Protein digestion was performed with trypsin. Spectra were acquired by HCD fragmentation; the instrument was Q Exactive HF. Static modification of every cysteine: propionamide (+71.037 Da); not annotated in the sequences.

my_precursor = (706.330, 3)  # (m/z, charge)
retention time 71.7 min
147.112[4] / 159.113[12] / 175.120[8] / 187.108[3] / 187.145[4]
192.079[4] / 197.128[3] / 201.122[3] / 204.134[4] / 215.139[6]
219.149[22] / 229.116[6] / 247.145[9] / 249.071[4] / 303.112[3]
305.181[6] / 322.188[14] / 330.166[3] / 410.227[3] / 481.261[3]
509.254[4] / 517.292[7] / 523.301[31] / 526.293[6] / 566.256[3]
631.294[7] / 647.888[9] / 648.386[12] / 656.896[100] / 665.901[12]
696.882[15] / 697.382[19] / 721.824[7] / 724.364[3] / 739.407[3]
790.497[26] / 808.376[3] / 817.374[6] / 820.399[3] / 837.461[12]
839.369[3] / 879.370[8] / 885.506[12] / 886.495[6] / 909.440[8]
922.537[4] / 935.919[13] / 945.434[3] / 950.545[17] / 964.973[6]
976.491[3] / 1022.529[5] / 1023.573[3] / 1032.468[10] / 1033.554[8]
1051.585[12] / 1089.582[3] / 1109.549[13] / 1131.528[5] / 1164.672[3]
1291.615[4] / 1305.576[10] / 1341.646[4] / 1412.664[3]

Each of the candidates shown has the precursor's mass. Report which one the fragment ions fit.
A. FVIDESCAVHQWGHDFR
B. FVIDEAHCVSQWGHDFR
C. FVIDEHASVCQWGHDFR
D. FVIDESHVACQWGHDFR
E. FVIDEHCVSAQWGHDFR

B; FVIDEAHCVSQWGHDFR.

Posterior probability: 0.99
Matched peaks: [(219.149, "a2"), (322.188, "y2"), (935.919, "y15 2+"), (1305.576, "y10"), (1032.468, "y8"), (247.145, "b2"), (879.370, "y14 2+"), (175.120, "y1"), (721.824, "y11 2+"), (631.294, "y5"), (817.374, "y6"), (1131.528, "y9"), (945.434, "y7")]